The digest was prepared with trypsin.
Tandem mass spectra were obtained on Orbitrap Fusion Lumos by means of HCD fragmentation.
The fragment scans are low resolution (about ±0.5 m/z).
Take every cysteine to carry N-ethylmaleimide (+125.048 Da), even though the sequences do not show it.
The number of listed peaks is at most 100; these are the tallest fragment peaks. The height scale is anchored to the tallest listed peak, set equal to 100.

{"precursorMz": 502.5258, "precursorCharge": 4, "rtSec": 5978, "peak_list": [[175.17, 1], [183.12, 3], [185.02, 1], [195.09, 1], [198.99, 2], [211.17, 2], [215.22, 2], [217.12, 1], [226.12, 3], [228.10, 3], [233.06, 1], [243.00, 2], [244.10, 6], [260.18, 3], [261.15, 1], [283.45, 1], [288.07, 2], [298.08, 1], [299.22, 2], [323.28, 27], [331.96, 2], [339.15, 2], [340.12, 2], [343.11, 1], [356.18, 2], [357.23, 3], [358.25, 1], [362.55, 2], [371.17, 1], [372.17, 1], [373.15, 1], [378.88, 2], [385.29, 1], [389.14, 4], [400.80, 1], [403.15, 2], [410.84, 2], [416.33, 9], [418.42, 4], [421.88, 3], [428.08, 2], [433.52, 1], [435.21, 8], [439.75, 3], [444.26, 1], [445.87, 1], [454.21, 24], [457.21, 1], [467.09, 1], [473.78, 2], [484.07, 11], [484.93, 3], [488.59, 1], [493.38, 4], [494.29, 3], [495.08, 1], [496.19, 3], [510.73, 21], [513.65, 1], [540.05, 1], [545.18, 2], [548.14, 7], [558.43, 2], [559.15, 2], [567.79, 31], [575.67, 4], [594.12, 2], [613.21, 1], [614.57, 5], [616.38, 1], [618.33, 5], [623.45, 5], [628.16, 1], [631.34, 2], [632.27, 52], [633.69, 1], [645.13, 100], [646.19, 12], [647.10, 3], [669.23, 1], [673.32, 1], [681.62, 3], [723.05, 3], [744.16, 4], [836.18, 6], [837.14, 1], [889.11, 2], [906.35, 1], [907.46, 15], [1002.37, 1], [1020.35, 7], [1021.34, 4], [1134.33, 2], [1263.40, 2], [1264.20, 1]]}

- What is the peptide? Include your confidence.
  GHHYVEIALNEVPLFIR
Conf.: very strong

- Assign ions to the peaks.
  288.07 (y(2)), 323.28 (y(5)²⁺), 416.33 (b(11)-NH3³⁺ or b(11)-H2O³⁺), 418.42 (b(7)²⁺), 435.21 (y(3)), 454.21 (b(8)²⁺), 510.73 (b(9)²⁺), 548.14 (y(4)), 567.79 (b(10)²⁺), 594.12 (b(5)), 632.27 (b(11)²⁺), 645.13 (y(5)), 646.19 (y(5)+i), 681.62 (b(12)²⁺), 723.05 (b(6)), 744.16 (y(6)), 836.18 (b(7)), 837.14 (b(7)+i), 907.46 (y(15)²⁺ or b(8)), 1020.35 (b(9)), 1021.34 (b(9)+i)